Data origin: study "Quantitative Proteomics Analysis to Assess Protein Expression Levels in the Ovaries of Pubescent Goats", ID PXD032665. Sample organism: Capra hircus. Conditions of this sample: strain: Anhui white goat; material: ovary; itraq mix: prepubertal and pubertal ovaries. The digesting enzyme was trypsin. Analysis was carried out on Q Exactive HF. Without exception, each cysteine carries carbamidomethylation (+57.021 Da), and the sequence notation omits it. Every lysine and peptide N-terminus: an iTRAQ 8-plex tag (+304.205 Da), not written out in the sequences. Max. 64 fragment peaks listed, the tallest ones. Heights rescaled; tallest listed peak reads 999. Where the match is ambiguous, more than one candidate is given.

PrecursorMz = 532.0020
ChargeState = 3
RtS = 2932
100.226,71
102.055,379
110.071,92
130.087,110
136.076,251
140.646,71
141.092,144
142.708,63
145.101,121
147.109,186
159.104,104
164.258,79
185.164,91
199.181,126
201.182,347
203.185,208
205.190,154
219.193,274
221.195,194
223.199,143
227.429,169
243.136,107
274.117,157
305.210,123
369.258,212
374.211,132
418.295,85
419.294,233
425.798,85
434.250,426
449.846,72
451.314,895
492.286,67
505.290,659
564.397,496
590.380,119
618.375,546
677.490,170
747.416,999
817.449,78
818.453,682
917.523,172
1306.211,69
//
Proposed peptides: {"EALEAVLIK": 0.99}
Modified residues: only the fixed ones | Formula: C59[13C]14H128N16[15N]2O20 | Theoretical neutral mass: 1592.9963 Da | Mass error: -7.6 ppm | Explained intensity: 57% | Bonds covered: 8 of 8 | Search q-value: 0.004 | Protein: Phosphorylase b kinase regulatory subunit (PHKA1, A0A452FL74) | Protein positions: 353-361 | Species: Capra hircus
Marked peaks:
immonium E	102.06
tag ion	305.21
b1	434.25
y1	451.31
b2	505.29
y2	564.40
a3	590.38
b3	618.38
y3	677.49
b4	747.42
b5	818.45
b6	917.52